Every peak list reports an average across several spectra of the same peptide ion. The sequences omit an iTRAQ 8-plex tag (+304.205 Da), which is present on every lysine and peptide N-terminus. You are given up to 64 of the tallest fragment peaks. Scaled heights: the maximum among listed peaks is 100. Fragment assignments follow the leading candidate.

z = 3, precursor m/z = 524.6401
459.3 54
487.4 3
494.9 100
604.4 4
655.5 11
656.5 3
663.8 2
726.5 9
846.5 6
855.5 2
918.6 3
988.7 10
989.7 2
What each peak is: y5 = 487.4, y7 = 655.5, y8 = 726.5, y9 = 855.5, b3 = 604.4, b5 = 846.5, b6++ = 459.3, b7 = 988.7, b7++ = 494.9, b11++ = 663.8, y7 isotope = 656.5, b7 isotope = 989.7
Candidate sequences:
1. LADLEAAPAAVAR (prob. 99%)
Mods: only the fixed ones
Monoisotopic mass: 1570.8986 Da
Share of listed intensity explained: 98%
Bond coverage: 7 of 12

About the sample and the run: Derived from Arabidopsis thaliana. For these spectra the fragmentation method was CID. Fragments were measured at unit resolution, so match them within 0.5 m/z.